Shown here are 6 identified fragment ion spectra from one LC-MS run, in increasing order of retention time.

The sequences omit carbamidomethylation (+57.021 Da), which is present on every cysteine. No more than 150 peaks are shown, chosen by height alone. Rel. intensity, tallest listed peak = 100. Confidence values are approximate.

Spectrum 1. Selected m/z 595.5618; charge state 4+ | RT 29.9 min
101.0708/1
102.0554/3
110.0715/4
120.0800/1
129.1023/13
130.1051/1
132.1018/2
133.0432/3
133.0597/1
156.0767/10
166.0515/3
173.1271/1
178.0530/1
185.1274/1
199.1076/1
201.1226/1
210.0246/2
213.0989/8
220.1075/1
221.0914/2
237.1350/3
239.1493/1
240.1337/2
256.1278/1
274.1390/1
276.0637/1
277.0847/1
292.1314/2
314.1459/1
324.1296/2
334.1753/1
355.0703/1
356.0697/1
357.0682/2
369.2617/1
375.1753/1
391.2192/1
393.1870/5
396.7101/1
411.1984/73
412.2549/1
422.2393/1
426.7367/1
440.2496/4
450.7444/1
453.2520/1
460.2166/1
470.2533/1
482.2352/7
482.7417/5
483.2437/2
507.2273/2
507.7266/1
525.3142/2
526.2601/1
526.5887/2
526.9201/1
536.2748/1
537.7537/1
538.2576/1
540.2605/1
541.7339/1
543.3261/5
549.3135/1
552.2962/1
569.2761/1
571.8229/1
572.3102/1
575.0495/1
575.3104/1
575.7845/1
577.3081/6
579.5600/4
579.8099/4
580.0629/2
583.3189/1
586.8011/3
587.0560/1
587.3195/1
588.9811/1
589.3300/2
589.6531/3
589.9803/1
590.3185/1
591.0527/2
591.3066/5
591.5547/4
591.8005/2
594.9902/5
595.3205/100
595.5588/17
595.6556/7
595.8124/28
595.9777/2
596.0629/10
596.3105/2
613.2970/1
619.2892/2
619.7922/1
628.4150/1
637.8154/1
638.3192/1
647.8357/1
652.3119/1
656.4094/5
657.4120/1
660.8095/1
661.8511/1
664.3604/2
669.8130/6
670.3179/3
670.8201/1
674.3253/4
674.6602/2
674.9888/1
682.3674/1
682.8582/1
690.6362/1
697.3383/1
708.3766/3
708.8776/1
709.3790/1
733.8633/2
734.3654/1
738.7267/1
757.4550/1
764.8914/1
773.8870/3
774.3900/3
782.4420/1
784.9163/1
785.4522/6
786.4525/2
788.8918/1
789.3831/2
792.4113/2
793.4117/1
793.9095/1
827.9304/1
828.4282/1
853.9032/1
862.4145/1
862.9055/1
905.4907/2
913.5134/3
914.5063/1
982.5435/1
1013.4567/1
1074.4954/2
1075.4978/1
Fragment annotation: 101.0708 [Q immonium] | 102.0554 [E immonium] | 120.0800 [b2-NH3++] | 166.0515 [y1] | 239.1493 [b2-NH3] | 277.0847 [y2-H2O] | 369.2617 [b3] | 525.3142 [b5-H2O] | 536.2748 [y4] | 540.2605 [y9++] | 543.3261 [b5] | 571.8229 [b10++] | 579.5600 [precursor-CH4SO++++] | 579.8099 [precursor-CH4SO++++ isotope] | 580.0629 [precursor-CH4SO++++ 2nd isotope] | 591.0527 [precursor-H2O++++] | 591.3066 [precursor-NH3++++] | 591.5547 [precursor-NH3++++ isotope] | 591.8005 [precursor-NH3++++ 2nd isotope] | 595.5588 [precursor++++] | 595.8124 [precursor++++ isotope] | 596.0629 [precursor++++ 2nd isotope] | 596.3105 [precursor++++ 3rd isotope] | 619.2892 [y11++] | 619.7922 [y11++ isotope] | 628.4150 [a6] | 637.8154 [y12-CH4SO++] | 638.3192 [y12-CH4SO++ isotope] | 656.4094 [b6] | 657.4120 [b6 isotope] | 660.8095 [y12-H2O++] | 669.8130 [y12++] | 670.3179 [y12++ isotope] | 670.8201 [y12++ 2nd isotope] | 708.3766 [b13++] | 708.8776 [b13++ isotope] | 709.3790 [b13++ 2nd isotope] | 733.8633 [y13++] | 734.3654 [y13++ isotope] | 738.7267 [b20+++] | 757.4550 [a7] | 784.9163 [b15-H2O++] | 785.4522 [b7] | 786.4525 [b7 isotope] | 788.8918 [y14-H2O++] | 789.3831 [y14-NH3++] | 853.9032 [y15-NH3++] | 862.4145 [y15++] | 913.5134 [b8]
Assignment: RVISSIEQKTSADGNEKKIEM(ox) - 99%
Modifications: oxidation on M21 | Matched intensity: 29% | Backbone bonds with an ion: 11 of 20 | Protein: 14-3-3 protein gamma (YWHAG, P61981) | Precursor neutral mass: 2378.218 Da

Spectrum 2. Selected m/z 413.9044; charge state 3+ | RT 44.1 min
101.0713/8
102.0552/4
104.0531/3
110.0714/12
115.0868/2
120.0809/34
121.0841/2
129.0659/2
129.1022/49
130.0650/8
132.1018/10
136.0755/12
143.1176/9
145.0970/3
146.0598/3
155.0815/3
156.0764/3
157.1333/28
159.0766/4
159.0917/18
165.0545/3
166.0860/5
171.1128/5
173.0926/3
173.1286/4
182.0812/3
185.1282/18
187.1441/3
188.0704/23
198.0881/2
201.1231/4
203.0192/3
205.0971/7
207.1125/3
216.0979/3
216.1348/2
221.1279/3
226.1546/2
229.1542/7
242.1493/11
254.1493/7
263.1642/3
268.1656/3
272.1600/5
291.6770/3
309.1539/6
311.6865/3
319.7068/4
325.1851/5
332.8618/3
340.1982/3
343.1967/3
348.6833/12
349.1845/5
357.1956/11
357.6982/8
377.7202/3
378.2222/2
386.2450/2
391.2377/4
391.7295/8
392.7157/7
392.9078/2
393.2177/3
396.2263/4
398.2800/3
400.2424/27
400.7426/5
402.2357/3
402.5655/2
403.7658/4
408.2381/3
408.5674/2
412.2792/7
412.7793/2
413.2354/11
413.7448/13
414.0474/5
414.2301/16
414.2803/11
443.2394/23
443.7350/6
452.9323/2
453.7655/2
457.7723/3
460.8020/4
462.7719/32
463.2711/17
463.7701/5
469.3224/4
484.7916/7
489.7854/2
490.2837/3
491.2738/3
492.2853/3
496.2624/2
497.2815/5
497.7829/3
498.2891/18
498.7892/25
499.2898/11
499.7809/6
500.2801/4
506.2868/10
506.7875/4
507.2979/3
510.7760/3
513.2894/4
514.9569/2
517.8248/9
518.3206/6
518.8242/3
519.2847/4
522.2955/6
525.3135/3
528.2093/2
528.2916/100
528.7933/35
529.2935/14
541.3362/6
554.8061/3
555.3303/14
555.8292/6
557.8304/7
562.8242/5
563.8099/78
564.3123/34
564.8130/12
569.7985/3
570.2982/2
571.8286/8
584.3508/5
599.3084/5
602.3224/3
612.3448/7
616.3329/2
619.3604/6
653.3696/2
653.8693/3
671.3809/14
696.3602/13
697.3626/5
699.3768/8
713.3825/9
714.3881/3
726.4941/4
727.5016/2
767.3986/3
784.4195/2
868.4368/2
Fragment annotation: 104.0531 [M immonium] | 157.1333 [a2] | 185.1282 [b2] | 242.1493 [b3] | 254.1493 [internal-GLT-H2O] | 272.1600 [internal-GLT] | 343.1967 [internal-AGLT] | 348.6833 [y6-NH3++] | 349.1845 [y6-NH3++ isotope] | 357.1956 [y6++] | 357.6982 [y6++ isotope] | 392.7157 [y7++] | 393.2177 [y7++ isotope] | 443.2394 [y8++] | 499.7809 [y9++] | 500.2801 [y9++ isotope] | 519.2847 [y4] | 528.2916 [y10++] | 528.7933 [y10++ isotope] | 529.2935 [y10++ 2nd isotope] | 554.8061 [y11-H2O++] | 563.8099 [y11++] | 564.3123 [y11++ isotope] | 564.8130 [y11++ 2nd isotope] | 599.3084 [y5-NH3] | 616.3329 [y5] | 696.3602 [y6-NH3] | 697.3626 [y6-NH3 isotope] | 713.3825 [y6] | 714.3881 [y6 isotope] | 767.3986 [y7-NH3] | 784.4195 [y7] | 868.4368 [y8-NH3]
Assignment: IAGLTAPPGRRM - 99%
Modifications: none | Matched intensity: 39% | Backbone bonds with an ion: 8 of 11 | Protein: Succinate--CoA ligase [ADP/GDP-forming] subunit alpha, mitochondrial (SUCLG1, P53597) | Precursor neutral mass: 1238.691 Da

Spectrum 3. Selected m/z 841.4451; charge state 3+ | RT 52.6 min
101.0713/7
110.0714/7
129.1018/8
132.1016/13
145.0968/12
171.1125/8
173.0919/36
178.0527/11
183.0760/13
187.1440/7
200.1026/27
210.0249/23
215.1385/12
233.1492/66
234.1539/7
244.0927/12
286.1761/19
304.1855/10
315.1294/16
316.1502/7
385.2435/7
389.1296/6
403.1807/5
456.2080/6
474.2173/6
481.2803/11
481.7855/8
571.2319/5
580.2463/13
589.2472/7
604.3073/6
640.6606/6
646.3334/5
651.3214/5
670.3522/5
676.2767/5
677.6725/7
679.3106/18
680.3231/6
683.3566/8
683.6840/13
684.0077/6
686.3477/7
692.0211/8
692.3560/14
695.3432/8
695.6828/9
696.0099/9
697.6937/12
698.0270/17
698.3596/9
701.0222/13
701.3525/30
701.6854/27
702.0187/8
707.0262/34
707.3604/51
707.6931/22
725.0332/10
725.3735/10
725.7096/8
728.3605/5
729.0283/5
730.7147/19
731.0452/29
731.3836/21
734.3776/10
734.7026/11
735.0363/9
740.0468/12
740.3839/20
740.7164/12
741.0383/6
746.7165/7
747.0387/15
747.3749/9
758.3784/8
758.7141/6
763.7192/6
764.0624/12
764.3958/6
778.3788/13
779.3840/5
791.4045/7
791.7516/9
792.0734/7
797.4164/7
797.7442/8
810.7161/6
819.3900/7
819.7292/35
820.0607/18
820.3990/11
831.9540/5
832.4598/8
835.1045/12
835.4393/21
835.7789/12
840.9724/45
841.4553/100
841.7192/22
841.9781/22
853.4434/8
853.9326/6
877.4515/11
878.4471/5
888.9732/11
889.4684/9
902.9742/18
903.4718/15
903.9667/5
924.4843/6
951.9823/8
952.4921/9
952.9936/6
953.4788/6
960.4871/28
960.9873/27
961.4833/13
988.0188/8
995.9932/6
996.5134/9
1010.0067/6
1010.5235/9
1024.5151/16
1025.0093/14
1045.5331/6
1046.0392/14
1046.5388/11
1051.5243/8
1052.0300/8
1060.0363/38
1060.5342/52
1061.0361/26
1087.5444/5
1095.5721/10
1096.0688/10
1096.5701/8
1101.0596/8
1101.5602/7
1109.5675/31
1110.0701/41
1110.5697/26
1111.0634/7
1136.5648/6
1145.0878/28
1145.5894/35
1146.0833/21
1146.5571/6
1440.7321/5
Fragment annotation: 101.0713 [Q immonium] | 110.0714 [H immonium] | 132.1016 [y1] | 183.0760 [b2-NH3] | 200.1026 [b2] | 215.1385 [y2-H2O] | 233.1492 [y2] | 234.1539 [y2 isotope] | 244.0927 [internal-DGA] | 286.1761 [y3-H2O] | 304.1855 [y3] | 315.1294 [b3] | 385.2435 [y4-H2O] | 580.2463 [b6] | 604.3073 [b12++] | 651.3214 [a7] | 679.3106 [b7] | 778.3788 [b8] | 779.3840 [b8 isotope] | 835.1045 [precursor-H2O+++] | 835.4393 [precursor-NH3+++] | 835.7789 [precursor-NH3+++ isotope] | 853.4434 [b16++] | 877.4515 [b9] | 878.4471 [b9 isotope] | 902.9742 [b17++] | 903.4718 [b17++ isotope] | 903.9667 [b17++ 2nd isotope] | 960.4871 [b18++] | 960.9873 [b18++ isotope] | 961.4833 [b18++ 2nd isotope] | 1024.5151 [b19++] | 1025.0093 [b19++ isotope] | 1051.5243 [b11] | 1060.0363 [b20++] | 1060.5342 [b20++ isotope] | 1061.0361 [b20++ 2nd isotope] | 1101.0596 [b21-NH3++] | 1101.5602 [b21-NH3++ isotope] | 1109.5675 [b21++] | 1110.0701 [b21++ isotope] | 1110.5697 [b21++ 2nd isotope] | 1111.0634 [b21++ 3rd isotope] | 1136.5648 [b22-NH3++] | 1145.0878 [b22++] | 1145.5894 [b22++ isotope] | 1146.0833 [b22++ 2nd isotope]
Assignment: AQDGAHVVVSSRKQQNVDQAVATL with an M+1 precursor - 99%
Modifications: none | Matched intensity: 39% | Backbone bonds with an ion: 16 of 23 | Protein: Dehydrogenase/reductase SDR family member 4 (DHRS4, Q9BTZ2) | Precursor neutral mass: 2521.313 Da (M+1 peak)

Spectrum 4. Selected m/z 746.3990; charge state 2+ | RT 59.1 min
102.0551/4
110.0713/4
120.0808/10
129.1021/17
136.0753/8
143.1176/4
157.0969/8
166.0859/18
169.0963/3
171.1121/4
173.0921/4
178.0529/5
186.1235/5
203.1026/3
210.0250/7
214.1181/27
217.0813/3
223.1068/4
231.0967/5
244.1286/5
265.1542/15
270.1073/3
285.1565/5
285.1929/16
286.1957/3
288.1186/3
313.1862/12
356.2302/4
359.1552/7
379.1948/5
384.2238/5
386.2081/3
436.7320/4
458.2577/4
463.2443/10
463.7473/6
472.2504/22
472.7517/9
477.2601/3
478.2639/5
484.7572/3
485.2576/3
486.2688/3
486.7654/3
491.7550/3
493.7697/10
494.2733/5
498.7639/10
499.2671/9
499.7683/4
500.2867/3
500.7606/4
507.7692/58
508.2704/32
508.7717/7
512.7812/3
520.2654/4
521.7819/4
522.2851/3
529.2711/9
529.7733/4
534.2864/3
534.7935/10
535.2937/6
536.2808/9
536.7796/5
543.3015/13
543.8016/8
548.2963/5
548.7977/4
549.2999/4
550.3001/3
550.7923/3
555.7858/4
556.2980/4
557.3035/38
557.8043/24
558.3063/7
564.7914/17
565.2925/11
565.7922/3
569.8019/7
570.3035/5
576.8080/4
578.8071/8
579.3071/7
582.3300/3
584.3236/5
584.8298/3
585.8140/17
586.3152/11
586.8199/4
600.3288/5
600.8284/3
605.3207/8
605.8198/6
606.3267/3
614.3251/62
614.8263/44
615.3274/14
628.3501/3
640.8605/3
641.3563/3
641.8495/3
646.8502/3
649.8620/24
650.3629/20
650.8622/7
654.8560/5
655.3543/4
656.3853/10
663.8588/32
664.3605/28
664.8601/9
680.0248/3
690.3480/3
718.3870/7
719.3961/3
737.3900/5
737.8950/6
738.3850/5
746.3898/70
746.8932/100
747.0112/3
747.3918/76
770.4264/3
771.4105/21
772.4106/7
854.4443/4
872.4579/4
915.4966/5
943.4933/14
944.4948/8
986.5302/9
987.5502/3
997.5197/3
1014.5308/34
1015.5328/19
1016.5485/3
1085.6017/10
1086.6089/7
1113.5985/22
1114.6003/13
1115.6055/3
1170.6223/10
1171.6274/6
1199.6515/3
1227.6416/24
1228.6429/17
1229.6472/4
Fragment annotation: 120.0808 [F immonium] | 129.1021 [internal-GV-CO] | 143.1176 [internal-AV-CO] | 157.0969 [internal-GV] | 166.0859 [y1] | 171.1121 [internal-AV] | 173.0921 [internal-TA] | 214.1181 [internal-GGV] | 217.0813 [internal-DT] | 244.1286 [internal-TAA] | 265.1542 [y2] | 270.1073 [internal-DTA-H2O] | 285.1565 [internal-AVGG] | 288.1186 [internal-DTA] | 313.1862 [internal-VGGV] | 359.1552 [internal-DTAA] | 379.1948 [y4] | 386.2081 [b8++] | 436.7320 [b9++] | 463.2443 [b10-H2O++] | 463.7473 [b10-H2O++ isotope] | 472.2504 [b10++] | 472.7517 [b10++ isotope] | 478.2639 [y5] | 498.7639 [b11-H2O++] | 499.2671 [b11-H2O++ isotope] | 499.7683 [b11-H2O++ 2nd isotope] | 507.7692 [b11++] | 508.2704 [b11++ isotope] | 508.7717 [b11++ 2nd isotope] | 548.2963 [b12-H2O++] | 548.7977 [b12-H2O++ isotope] | 549.2999 [b12-H2O++ 2nd isotope] | 557.3035 [b12++] | 557.8043 [b12++ isotope] | 558.3063 [b12++ 2nd isotope] | 576.8080 [b13-H2O++] | 585.8140 [b13++] | 586.3152 [b13++ isotope] | 586.8199 [b13++ 2nd isotope] | 605.3207 [b14-H2O++] | 605.8198 [b14-H2O++ isotope] | 606.3267 [b14-H2O++ 2nd isotope] | 614.3251 [b14++] | 614.8263 [b14++ isotope] | 615.3274 [b14++ 2nd isotope] | 654.8560 [b15-H2O++] | 655.3543 [b15-H2O++ isotope] | 656.3853 [b7] | 663.8588 [b15++] | 664.3605 [b15++ isotope] | 664.8601 [b15++ 2nd isotope] | 737.3900 [precursor-H2O++] | 737.8950 [precursor-H2O++ isotope] | 771.4105 [b8] | 772.4106 [b8 isotope] | 854.4443 [b9-H2O] | 872.4579 [b9] | 915.4966 [a10] | 943.4933 [b10] | 944.4948 [b10 isotope] | 986.5302 [a11] | 1014.5308 [b11] | 1015.5328 [b11 isotope] | 1085.6017 [a12] | 1086.6089 [a12 isotope] | 1113.5985 [b12] | 1114.6003 [b12 isotope] | 1115.6055 [b12 2nd isotope] | 1170.6223 [b13] | 1171.6274 [b13 isotope] | 1199.6515 [a14] | 1227.6416 [b14] | 1228.6429 [b14 isotope] | 1229.6472 [b14 2nd isotope]
Assignment: KRGTGGVDTAAVGGVF - 99%
Modifications: none | Matched intensity: 59% | Backbone bonds with an ion: 9 of 15 | Protein: Creatine kinase B-type (CKB, P12277) | Precursor neutral mass: 1490.783 Da

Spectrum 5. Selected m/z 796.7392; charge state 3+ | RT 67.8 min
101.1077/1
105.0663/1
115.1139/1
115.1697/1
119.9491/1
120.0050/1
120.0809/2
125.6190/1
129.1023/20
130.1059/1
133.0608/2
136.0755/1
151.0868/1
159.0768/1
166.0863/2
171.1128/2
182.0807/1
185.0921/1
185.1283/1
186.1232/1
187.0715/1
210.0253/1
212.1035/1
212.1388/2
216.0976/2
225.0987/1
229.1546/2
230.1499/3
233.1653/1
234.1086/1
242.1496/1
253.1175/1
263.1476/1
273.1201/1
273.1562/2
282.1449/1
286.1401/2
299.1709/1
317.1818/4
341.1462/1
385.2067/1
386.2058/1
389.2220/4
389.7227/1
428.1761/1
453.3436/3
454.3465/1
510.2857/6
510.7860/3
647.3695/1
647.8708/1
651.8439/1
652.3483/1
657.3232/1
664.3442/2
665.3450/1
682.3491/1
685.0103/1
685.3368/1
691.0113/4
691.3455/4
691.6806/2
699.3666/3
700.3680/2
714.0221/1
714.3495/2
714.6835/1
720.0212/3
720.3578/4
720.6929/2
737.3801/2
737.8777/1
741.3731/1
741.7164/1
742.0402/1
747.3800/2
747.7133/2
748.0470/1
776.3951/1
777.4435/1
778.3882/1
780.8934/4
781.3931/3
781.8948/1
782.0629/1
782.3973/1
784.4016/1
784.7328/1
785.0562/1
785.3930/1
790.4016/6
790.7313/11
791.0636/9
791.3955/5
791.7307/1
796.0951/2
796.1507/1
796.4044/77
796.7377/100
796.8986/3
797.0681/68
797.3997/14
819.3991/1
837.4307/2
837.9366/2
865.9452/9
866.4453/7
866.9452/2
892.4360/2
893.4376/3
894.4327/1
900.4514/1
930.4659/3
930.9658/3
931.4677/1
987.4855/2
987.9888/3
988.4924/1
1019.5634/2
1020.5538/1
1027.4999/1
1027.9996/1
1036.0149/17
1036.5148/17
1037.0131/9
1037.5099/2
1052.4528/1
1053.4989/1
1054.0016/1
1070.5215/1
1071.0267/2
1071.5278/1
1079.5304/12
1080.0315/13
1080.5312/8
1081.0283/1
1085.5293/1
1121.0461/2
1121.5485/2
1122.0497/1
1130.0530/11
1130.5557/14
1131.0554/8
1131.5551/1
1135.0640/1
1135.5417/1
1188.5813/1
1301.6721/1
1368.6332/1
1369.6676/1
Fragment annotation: 101.1077 [a1] | 120.0809 [F immonium] | 159.0768 [internal-EG-CO] | 166.0863 [y1] | 171.1128 [internal-GL] | 185.0921 [internal-SP] | 187.0715 [internal-EG] | 212.1035 [internal-PN] | 212.1388 [b2-H2O] | 230.1499 [b2] | 286.1401 [internal-TSP] | 299.1709 [b3-H2O] | 317.1818 [b3] | 341.1462 [internal-PNE] | 389.2220 [y6++] | 389.7227 [y6++ isotope] | 428.1761 [internal-SPNE] | 510.2857 [y8++] | 510.7860 [y8++ isotope] | 651.8439 [y11++] | 652.3483 [y11++ isotope] | 657.3232 [b6] | 682.3491 [internal-PADLER] | 691.0113 [y19+++] | 691.3455 [y19+++ isotope] | 691.6806 [y19+++ 2nd isotope] | 720.0212 [y20+++] | 720.3578 [y20+++ isotope] | 720.6929 [y20+++ 2nd isotope] | 737.3801 [y13++] | 737.8777 [y13++ isotope] | 777.4435 [y6] | 780.8934 [y14++] | 781.3931 [y14++ isotope] | 781.8948 [y14++ 2nd isotope] | 782.3973 [y14++ 3rd isotope] | 790.4016 [precursor-H2O+++] | 790.7313 [precursor-NH3+++] | 791.0636 [precursor-NH3+++ isotope] | 791.3955 [precursor-NH3+++ 2nd isotope] | 791.7307 [precursor-NH3+++ 3rd isotope] | 796.4044 [precursor+++] | 796.7377 [precursor+++ isotope] | 797.0681 [precursor+++ 2nd isotope] | 797.3997 [precursor+++ 3rd isotope] | 837.4307 [y15++] | 837.9366 [y15++ isotope] | 865.9452 [y16++] | 866.4453 [y16++ isotope] | 866.9452 [y16++ 2nd isotope] | 930.4659 [y17++] | 930.9658 [y17++ isotope] | 931.4677 [y17++ 2nd isotope] | 987.4855 [y18++] | 987.9888 [y18++ isotope] | 988.4924 [y18++ 2nd isotope] | 1019.5634 [y8] | 1027.4999 [y19-NH3++] | 1027.9996 [y19-NH3++ isotope] | 1036.0149 [y19++] | 1036.5148 [y19++ isotope] | 1037.0131 [y19++ 2nd isotope] | 1037.5099 [y19++ 3rd isotope] | 1070.5215 [y20-H2O++] | 1071.0267 [y20-NH3++] | 1071.5278 [y20-NH3++ isotope] | 1079.5304 [y20++] | 1080.0315 [y20++ isotope] | 1080.5312 [y20++ 2nd isotope] | 1081.0283 [y20++ 3rd isotope] | 1085.5293 [b11] | 1121.0461 [y21-H2O++] | 1121.5485 [y21-H2O++ isotope] | 1122.0497 [y21-H2O++ 2nd isotope] | 1130.0530 [y21++] | 1130.5557 [y21++ isotope] | 1131.0554 [y21++ 2nd isotope] | 1131.5551 [y21++ 3rd isotope] | 1368.6332 [b14]
Assignment: KTSPNEGLSGNPADLERREAVF with an M+1 precursor - 99%
Modifications: none | Matched intensity: 84% | Backbone bonds with an ion: 13 of 21 | Protein: Plasma membrane calcium-transporting ATPase 1 (ATP2B1, P20020) | Precursor neutral mass: 2387.196 Da (M+1 peak)

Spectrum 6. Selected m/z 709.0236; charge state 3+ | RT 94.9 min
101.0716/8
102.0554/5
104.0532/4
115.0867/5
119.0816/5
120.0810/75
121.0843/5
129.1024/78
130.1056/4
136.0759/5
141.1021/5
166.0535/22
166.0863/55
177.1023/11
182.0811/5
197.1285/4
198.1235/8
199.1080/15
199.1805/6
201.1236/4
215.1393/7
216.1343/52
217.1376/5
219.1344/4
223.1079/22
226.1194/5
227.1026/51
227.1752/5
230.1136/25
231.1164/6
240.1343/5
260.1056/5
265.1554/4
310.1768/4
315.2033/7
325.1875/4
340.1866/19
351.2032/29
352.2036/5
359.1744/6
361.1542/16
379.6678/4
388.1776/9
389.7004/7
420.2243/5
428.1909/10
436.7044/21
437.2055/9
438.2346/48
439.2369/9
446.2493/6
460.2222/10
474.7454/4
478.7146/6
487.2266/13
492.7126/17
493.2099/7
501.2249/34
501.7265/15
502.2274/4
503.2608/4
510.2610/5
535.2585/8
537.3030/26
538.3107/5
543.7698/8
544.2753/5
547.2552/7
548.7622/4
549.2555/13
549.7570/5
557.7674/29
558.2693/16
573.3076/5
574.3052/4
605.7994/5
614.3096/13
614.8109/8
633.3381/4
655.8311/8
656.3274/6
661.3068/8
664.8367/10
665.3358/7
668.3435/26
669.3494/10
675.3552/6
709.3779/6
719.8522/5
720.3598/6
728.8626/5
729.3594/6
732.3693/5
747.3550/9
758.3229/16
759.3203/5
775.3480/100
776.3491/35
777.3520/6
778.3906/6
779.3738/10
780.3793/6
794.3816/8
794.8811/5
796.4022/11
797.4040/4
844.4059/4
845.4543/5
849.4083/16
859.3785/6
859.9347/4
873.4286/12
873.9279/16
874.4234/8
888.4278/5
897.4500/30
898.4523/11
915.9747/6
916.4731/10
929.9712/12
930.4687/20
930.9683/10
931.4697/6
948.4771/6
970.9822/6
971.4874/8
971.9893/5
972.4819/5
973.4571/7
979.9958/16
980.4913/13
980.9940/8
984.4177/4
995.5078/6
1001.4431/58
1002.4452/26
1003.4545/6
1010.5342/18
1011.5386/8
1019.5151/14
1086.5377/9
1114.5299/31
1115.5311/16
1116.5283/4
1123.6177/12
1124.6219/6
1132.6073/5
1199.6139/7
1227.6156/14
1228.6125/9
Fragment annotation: 101.0716 [Q immonium] | 102.0554 [E immonium] | 104.0532 [M immonium] | 120.0810 [F immonium] | 121.0843 [F immonium isotope] | 166.0863 [y1] | 197.1285 [internal-LT-H2O] | 198.1235 [internal-SK-H2O] | 199.1080 [internal-PE-CO] | 199.1805 [internal-LL-CO] | 215.1393 [internal-LT] | 216.1343 [internal-SK] | 217.1376 [internal-SK isotope] | 223.1079 [y2] | 227.1026 [internal-PE] | 227.1752 [internal-LL] | 230.1136 [internal-TQ] | 231.1164 [internal-MV] | 260.1056 [internal-QM] | 315.2033 [internal-VSK] | 340.1866 [internal-PEL] | 351.2032 [y3] | 352.2036 [y3 isotope] | 359.1744 [internal-QMV] | 361.1542 [internal-TQM] | 379.6678 [b8-NH3++] | 388.1776 [b8++] | 389.7004 [y7-H2O++] | 420.2243 [y4-H2O] | 428.1909 [b9-NH3++] | 436.7044 [b9++] | 437.2055 [b9++ isotope] | 438.2346 [y4] | 439.2369 [y4 isotope] | 460.2222 [internal-TQMV] | 492.7126 [b10-NH3++] | 493.2099 [b10-NH3++ isotope] | 501.2249 [b10++] | 501.7265 [b10++ isotope] | 502.2274 [b10++ 2nd isotope] | 537.3030 [y5] | 538.3107 [y5 isotope] | 548.7622 [b11-H2O++] | 549.2555 [b11-NH3++] | 549.7570 [b11-NH3++ isotope] | 557.7674 [b11++] | 558.2693 [b11++ isotope] | 605.7994 [b12-NH3++] | 614.3096 [b12++] | 614.8109 [b12++ isotope] | 655.8311 [b13-H2O++] | 656.3274 [b13-H2O++ isotope] | 661.3068 [b7] | 664.8367 [b13++] | 665.3358 [b13++ isotope] | 668.3435 [y6] | 669.3494 [y6 isotope] | 675.3552 [y12++] | 719.8522 [b14-H2O++] | 720.3598 [b14-H2O++ isotope] | 728.8626 [b14++] | 729.3594 [b14++ isotope] | 747.3550 [a8] | 758.3229 [b8-NH3] | 759.3203 [b8-NH3 isotope] | 775.3480 [b8] | 776.3491 [b8 isotope] | 777.3520 [b8 2nd isotope] | 778.3906 [y7-H2O] | 779.3738 [y7-NH3] | 780.3793 [y7-NH3 isotope] | 794.3816 [b15++] | 794.8811 [b15++ isotope] | 796.4022 [y7] | 797.4040 [y7 isotope] | 897.4500 [y8] | 898.4523 [y8 isotope] | 970.9822 [b19-H2O++] | 971.4874 [b19-H2O++ isotope] | 971.9893 [b19-H2O++ 2nd isotope] | 979.9958 [b19++] | 980.4913 [b19++ isotope] | 980.9940 [b19++ 2nd isotope] | 984.4177 [b10-NH3] | 1001.4431 [b10] | 1002.4452 [b10 isotope] | 1003.4545 [b10 2nd isotope] | 1010.5342 [y9] | 1011.5386 [y9 isotope] | 1086.5377 [a11] | 1114.5299 [b11] | 1115.5311 [b11 isotope] | 1116.5283 [b11 2nd isotope] | 1123.6177 [y10] | 1124.6219 [y10 isotope] | 1199.6139 [a12] | 1227.6156 [b12] | 1228.6125 [b12 isotope]
Assignment: GERFGGGNPELLTQMVSKGF with an M+1 precursor - 99%
Modifications: none | Matched intensity: 76% | Backbone bonds with an ion: 13 of 19 | Protein: Trifunctional enzyme subunit alpha, mitochondrial (HADHA, P40939) | Precursor neutral mass: 2124.049 Da (M+1 peak)

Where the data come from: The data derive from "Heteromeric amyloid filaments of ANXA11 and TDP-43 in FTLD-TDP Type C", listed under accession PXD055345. Sample organism: Homo sapiens. Sarkosyl-insoluble filaments were extracted from cortex of individuals with FTLD-TDP Type C and analysed by chymotryptic peptide mass spectrometry. The aim was to identify the proteins that make up the filaments, including ANXA11 together with TDP-43. Runs are STAGE-tip peptide fractions from two individuals. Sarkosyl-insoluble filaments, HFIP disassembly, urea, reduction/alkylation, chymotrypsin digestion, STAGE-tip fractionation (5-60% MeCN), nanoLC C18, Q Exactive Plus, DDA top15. The sample: material: prefrontal cortex, sarkosyl-insoluble filament extract; clinical group: FTLD-TDP type C; extract: sarkosyl-insoluble, chymotrypsin digest; fraction: 3. Digest: chymotrypsin. Acquisition details: instrument Q Exactive Plus, fragmentation HCD.